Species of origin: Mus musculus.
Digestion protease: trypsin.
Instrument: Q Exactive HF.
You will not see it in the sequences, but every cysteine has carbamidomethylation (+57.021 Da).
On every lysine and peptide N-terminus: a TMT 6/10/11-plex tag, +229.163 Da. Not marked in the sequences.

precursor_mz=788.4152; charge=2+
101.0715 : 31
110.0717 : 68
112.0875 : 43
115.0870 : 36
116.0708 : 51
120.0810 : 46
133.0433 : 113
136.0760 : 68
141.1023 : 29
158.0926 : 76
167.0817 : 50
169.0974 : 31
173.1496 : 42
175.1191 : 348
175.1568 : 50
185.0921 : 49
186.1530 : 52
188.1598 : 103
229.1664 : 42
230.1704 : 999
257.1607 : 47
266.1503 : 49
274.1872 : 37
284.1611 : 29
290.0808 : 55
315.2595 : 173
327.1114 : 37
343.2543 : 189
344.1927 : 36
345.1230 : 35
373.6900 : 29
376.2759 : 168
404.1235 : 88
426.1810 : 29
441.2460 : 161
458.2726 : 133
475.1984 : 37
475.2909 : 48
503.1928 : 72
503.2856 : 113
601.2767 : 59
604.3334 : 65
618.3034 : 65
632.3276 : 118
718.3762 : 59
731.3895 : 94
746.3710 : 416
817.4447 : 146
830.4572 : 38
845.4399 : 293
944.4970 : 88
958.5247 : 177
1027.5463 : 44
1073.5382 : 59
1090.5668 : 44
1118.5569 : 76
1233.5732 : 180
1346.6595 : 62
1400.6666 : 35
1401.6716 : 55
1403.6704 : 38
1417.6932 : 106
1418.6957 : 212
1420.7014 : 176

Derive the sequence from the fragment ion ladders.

Precursor record: m/z 788.4152 | charge 2+ | neutral mass 1574.816 Da.

y series, C-terminal residue first, counted from water plus a proton (19.018):
y1 175.1191: +156.1013 = R
y2 274.1872: +99.0681 = V
y4 458.2726: +184.0854 = a gap that fits P + S (order open)
y5 618.3034: +160.0308 = C(+57.02)
y6 731.3895: +113.0861 = L/I
y7 830.4572: +99.0677 = V
y8 944.4970: +114.0398 = N
y9 1073.5382: +129.0412 = E
y10 1233.5732: +160.0350 = C(+57.02)
Taking the last y ion from MH+ leaves 342.25 = L/I with the terminal +229.16

From a start of one proton (1.007), the b ions read from the N-terminal end:
b1 343.2543: +342.2470 = L/I with the terminal +229.16
b2 503.2856: +160.0313 = C(+57.02)
b3 632.3276: +129.0420 = E
b4 746.3710: +114.0434 = N
b5 845.4399: +99.0689 = V
b6 958.5247: +113.0848 = L/I
b7 1118.5569: +160.0322 = C(+57.02)

Partial sequence: LCENVLC<184.0854>VR. L = Leu or Ile.

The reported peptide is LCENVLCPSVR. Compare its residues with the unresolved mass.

The gap of 184.0854 is PS, calculated 184.085.
The peptide's calculated mass is 1574.811 Da.

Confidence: confident
Peak assignments: 112.0875 -> Imm-R-NH3, 133.0433 -> Imm-C(cam), 158.0926 -> y1-NH3, 167.0817 -> internal PS-H2O, 175.1191 -> y1, 185.0921 -> internal PS, 230.1704 -> cleaved tag, 257.1607 -> y2-NH3, 266.1503 -> internal PSV-H2O, 274.1872 -> y2, 284.1611 -> internal PSV, 290.0808 -> internal CE, 315.2595 -> a1, 327.1114 -> internal CPS-H2O, 343.2543 -> b1, 344.1927 -> y3-NH3, 345.1230 -> internal CPS, 404.1235 -> internal CEN, 441.2460 -> y4-NH3, 458.2726 -> y4, 475.2909 -> a2, 503.1928 -> internal CENV, 503.2856 -> b2, 601.2767 -> y5-NH3, 604.3334 -> a3, 618.3034 -> y5, 632.3276 -> b3, 718.3762 -> a4, 731.3895 -> y6, 746.3710 -> b4, 817.4447 -> a5, 830.4572 -> y7, 845.4399 -> b5, 944.4970 -> y8, 958.5247 -> b6, 1073.5382 -> y9, 1090.5668 -> a7, 1118.5569 -> b7, 1233.5732 -> y10